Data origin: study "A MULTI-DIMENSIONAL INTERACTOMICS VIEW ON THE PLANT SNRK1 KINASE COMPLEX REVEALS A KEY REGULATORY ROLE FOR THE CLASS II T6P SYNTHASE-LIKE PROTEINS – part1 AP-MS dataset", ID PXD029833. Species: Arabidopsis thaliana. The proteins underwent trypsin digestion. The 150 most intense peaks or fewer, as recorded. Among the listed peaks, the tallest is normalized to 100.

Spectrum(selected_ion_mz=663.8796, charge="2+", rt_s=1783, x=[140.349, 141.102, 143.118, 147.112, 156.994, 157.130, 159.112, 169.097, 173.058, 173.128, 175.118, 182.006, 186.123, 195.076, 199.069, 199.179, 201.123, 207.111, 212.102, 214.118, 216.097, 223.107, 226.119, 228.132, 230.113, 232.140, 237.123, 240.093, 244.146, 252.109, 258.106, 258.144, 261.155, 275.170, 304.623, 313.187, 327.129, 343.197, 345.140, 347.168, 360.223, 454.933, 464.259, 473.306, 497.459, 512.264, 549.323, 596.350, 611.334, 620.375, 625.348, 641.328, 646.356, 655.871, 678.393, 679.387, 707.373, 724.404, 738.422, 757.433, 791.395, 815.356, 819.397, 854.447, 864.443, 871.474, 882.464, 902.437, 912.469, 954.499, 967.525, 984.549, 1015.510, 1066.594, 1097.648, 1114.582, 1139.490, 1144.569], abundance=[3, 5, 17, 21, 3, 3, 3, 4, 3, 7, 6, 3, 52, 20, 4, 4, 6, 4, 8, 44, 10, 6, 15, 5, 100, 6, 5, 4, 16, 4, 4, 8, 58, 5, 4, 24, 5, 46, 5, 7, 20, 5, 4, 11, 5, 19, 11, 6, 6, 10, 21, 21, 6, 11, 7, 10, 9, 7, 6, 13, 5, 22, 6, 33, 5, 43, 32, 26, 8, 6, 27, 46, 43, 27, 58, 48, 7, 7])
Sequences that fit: {"TQLINHFLVNK": 0.99}
Modifications: none | Explained intensity: 54% | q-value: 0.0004 | Residues the ladder does not order: T1-Q2
Ions assigned: y1 = 147.112; y2 = 261.155; y3 = 360.223; y4 = 473.306; y5 = 620.375; y6 = 757.433; y7 = 871.474; y8 = 984.549; y9 = 1097.648; y9 2+ = 549.323; b2 = 230.113; b3 = 343.197; b6 = 707.373; b7 = 854.447; b8 = 967.525; b9 = 1066.594; b2-H2O = 212.102; a6 = 679.387; internal VN-CO = 186.123; internal VN = 214.118; internal IN = 228.132; internal NH = 252.109